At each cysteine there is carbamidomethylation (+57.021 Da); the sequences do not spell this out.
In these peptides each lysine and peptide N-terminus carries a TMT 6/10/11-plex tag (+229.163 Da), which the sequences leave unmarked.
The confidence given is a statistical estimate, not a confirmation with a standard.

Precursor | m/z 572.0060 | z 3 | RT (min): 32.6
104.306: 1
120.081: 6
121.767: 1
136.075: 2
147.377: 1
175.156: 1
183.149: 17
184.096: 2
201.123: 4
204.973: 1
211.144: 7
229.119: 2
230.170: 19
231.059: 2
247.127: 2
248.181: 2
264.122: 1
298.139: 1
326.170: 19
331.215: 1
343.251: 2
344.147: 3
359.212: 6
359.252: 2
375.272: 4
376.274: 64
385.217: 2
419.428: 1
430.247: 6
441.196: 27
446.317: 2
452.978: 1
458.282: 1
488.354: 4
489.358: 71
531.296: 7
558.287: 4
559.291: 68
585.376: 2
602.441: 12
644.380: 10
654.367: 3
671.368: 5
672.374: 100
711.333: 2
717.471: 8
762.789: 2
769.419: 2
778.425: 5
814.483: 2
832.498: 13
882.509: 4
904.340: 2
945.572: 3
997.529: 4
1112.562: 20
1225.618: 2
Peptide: EAELPLDDLLK
Probability correct: 99%
Elemental formula: C72[13C]8H134N14[15N]2O24
Calculated mass: 1712.9966 Da
Matched intensity: 89%
Bonds covered: 10 of 10
Precursor neutral mass: 1712.996 Da
Stretches of unproven order: none
Peak assignments:
183.149 int(LP-CO)
201.123 int(LD-CO)
211.144 int(LP)
229.119 int(LD)
230.170 whole tag
231.059 int(DD)
326.170 int(PLD)
331.215 a(1)+
344.147 int(LDD)
359.212 b(1)+
359.252 y(1)-NH3+
376.274 y(1)+
430.247 b(2)+
441.196 int(PLDD)
489.358 y(2)+
531.296 a(3)+
559.291 b(3)+
602.441 y(3)+
644.380 a(4)+
654.367 b(4)-H2O+
672.374 b(4)+
717.471 y(4)+
769.419 b(5)+
814.483 y(5)-H2O+
832.498 y(5)+
882.509 b(6)+
945.572 y(6)+
997.529 b(7)+
1112.562 b(8)+

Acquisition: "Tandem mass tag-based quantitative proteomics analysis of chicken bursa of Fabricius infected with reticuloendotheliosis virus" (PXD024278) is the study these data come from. Source species: Gallus gallus. Sample conditions: strain: specific-pathogen-free chicken; material: bursa of Fabricius; fraction: 5. Proteins were cut into peptides with trypsin. Fragmentation was carried out by HCD, with Q Exactive Plus as the instrument.